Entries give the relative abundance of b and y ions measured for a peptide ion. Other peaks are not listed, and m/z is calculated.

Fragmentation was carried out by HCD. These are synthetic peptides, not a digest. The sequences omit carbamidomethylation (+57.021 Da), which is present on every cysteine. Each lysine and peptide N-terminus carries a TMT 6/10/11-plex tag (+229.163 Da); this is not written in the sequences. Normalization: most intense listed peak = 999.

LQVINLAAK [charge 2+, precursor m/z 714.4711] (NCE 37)
343.254, 579 [b1+]
376.276, 579 [y1+]
447.313, 460 [y2+]
471.313, 999 [b2+]
518.350, 460 [y3+]
570.381, 689 [b3+]
631.434, 240 [y4+]
683.465, 420 [b4+]
745.477, 519 [y5+]
797.508, 450 [b5+]
858.561, 440 [y6+]
910.592, 320 [b6+]
957.629, 230 [y7+]
981.629, 270 [b7+]
1052.667, 140 [b8+]
1085.688, 250 [y8+]

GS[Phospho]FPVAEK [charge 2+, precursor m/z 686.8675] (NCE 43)
287.192, 659 [b1+]
376.276, 999 [y1+]
454.190, 70 [b2+]
505.318, 410 [y2+]
576.355, 679 [y3+]
675.424, 120 [y4+]
772.477, 569 [y5+]
919.545, 70 [y6+]

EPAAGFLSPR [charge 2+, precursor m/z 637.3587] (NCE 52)
175.119, 450 [y1+]
272.172, 360 [y2+]
359.213, 999 [b1+]
456.266, 170 [b2+]
472.288, 50 [y4+]
527.303, 280 [b3+]
598.340, 220 [b4+]
619.356, 10 [y5+]
655.361, 420 [b5+]
676.378, 20 [y6+]
747.415, 30 [y7+]
802.430, 50 [b6+]
818.452, 20 [y8+]
915.514, 70 [b7+]

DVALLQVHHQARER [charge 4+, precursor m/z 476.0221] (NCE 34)
175.119, 265 [y1+]
311.830, 102 [y7+++]
344.853, 61 [y8+++]
345.197, 102 [b1+]
387.539, 20 [y9+++]
398.712, 347 [y6++]
425.234, 122 [y10+++]
444.266, 326 [b2+]
462.929, 20 [y11+++]
467.242, 673 [y7++]
515.303, 999 [b3+]
516.776, 795 [y8++]
553.332, 41 [b8++]
576.323, 41 [b13+++]
580.805, 958 [y9++]
628.387, 958 [b4+]
637.347, 530 [y10++]
659.358, 61 [y5+]
693.889, 122 [y11++]
729.408, 41 [y12++]
741.471, 204 [b5+]
796.417, 41 [y6+]
869.529, 82 [b6+]

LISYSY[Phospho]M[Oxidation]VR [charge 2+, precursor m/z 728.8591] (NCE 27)
175.119, 599 [y1+]
274.187, 50 [y2+]
343.254, 999 [b1+]
456.338, 879 [b2+]
543.370, 190 [b3+]
751.284, 100 [y5+]
793.466, 70 [b5+]
914.348, 100 [y6+]
1001.380, 340 [y7+]
1036.495, 60 [b6+]
1114.464, 270 [y8+]
1183.531, 80 [b7+]
1282.599, 130 [b8+]

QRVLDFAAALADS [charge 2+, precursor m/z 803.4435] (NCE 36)
106.050, 20 [y1+]
221.077, 90 [y2+]
292.114, 20 [y3+]
358.229, 10 [b1+]
405.198, 10 [y4+]
494.793, 90 [b6++]
514.330, 20 [b2+]
530.311, 330 [b7++]
565.830, 859 [b8++]
601.348, 999 [b9++]
657.890, 220 [b10++]
693.409, 80 [b11++]
726.482, 10 [b4+]
750.922, 150 [b12++]
841.509, 130 [b5+]
988.578, 20 [b6+]
1059.615, 40 [b7+]
1130.652, 70 [b8+]
1201.689, 120 [b9+]
1314.773, 10 [b10+]

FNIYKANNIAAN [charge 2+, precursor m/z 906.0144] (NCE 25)
133.061, 20 [y1+]
204.098, 20 [y2+]
275.135, 20 [y3+]
377.239, 140 [b1+]
388.219, 20 [y4+]
491.282, 90 [b2+]
502.262, 10 [y5+]
598.366, 60 [b6++]
604.366, 120 [b3+]
616.305, 10 [y6+]
655.387, 90 [b7++]
687.342, 20 [y7+]
712.409, 400 [b8++]
767.429, 60 [b4+]
768.951, 809 [b9++]
804.469, 909 [b10++]
839.988, 999 [b11++]
1044.600, 20 [y8+]
1124.687, 20 [b5+]
1195.724, 10 [b6+]
1207.663, 20 [y9+]